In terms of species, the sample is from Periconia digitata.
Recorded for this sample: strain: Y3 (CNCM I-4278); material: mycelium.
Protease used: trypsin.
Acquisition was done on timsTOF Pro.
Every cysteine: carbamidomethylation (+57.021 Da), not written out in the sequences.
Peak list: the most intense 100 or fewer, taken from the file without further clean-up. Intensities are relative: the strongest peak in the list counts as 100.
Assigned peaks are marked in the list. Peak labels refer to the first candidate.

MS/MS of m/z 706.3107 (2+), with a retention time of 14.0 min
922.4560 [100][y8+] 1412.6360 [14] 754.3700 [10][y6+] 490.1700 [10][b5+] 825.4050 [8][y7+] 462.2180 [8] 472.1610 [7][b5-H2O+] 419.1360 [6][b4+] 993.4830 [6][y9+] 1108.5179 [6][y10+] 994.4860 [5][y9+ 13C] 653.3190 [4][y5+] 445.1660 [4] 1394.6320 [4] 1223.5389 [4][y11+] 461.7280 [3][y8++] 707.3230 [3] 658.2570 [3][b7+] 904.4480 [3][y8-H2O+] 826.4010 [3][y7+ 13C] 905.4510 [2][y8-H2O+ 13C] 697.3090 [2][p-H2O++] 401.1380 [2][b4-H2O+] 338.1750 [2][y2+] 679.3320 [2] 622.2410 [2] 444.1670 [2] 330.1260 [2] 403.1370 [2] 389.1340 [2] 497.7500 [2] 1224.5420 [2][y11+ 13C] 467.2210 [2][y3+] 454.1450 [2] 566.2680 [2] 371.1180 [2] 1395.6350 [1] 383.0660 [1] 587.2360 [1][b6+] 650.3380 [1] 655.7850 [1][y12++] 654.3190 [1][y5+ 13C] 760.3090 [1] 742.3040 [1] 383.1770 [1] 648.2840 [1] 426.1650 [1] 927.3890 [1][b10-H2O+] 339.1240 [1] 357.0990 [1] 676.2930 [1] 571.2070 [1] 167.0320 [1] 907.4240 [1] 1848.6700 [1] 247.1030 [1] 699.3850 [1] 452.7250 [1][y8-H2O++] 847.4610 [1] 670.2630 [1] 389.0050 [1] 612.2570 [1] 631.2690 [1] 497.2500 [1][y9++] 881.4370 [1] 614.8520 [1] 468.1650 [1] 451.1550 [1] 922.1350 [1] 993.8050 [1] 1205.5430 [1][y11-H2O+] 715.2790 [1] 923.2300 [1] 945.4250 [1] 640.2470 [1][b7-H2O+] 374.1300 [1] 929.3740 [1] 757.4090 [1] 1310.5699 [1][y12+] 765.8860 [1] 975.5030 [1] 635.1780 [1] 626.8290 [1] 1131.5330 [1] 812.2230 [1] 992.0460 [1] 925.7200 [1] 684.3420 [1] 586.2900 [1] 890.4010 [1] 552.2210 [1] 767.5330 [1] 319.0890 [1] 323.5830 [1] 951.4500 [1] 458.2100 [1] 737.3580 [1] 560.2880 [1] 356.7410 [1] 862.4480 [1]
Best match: TSDDAPATSVEYR
Confidence: almost certain
Bond coverage: 10 of 12 | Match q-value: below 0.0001 | Protein's organism: Periconia digitata | Measured neutral mass: 1410.607 Da | Stretches of unproven order: S9-V10, Y12-R13